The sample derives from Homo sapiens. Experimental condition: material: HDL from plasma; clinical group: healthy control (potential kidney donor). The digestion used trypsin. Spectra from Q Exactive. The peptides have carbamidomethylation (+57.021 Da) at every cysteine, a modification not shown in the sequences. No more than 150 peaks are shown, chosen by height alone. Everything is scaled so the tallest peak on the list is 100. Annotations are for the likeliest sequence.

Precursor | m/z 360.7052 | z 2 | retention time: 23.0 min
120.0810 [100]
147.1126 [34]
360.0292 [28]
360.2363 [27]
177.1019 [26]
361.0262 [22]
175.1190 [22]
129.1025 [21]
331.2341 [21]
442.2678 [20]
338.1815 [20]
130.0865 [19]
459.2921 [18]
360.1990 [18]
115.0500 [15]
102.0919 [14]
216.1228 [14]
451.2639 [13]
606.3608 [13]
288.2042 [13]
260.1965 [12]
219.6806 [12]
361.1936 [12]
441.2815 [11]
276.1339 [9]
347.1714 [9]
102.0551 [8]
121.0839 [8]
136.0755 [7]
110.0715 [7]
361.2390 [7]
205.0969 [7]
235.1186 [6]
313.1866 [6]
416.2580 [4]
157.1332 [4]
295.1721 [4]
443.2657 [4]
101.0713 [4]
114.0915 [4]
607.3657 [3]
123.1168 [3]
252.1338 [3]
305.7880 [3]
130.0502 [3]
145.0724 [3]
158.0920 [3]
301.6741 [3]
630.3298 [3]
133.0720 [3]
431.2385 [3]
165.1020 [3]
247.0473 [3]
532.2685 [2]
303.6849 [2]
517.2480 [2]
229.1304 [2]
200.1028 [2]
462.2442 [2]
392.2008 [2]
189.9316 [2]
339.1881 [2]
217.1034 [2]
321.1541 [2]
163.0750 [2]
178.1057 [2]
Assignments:
mz,ion
147.1126,y_1 +K
260.1965,y_2 +L
331.2341,y_3 +A
459.2921,y_4 +Q
606.3608,y_5 +F
303.6849,y_5^2+
115.0500,b_2 +GG
129.1025,y_1-H2O
130.0865,y_1-NH3
441.2815,y_4-H2O
442.2678,y_4-NH3
295.1721,y_5-NH3^2+
177.1019,int(GF-CO)
200.1028,int(QA)
205.0969,int(GF)
276.1339,int(FQ)
313.1866,int(QAL)
347.1714,int(FQA)
101.0713,imm(Q)
120.0810,imm(F)
121.0839,imm(F) iso1
178.1057,int(GF-CO) iso1
607.3657,y_5 iso1
Match: GGFQALK (very likely)
Mods: none
Elemental formula: C33H53N9O9
Theoretical neutral mass: 719.3966 Da
Mass error: -1.1 ppm
Matched intensity: 53%
Cleavages seen: 5 of 6
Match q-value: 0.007
Source protein: Anthrax toxin receptor 2 (ANTXR2, P58335)
Species: Homo sapiens
Stretches of unproven order: none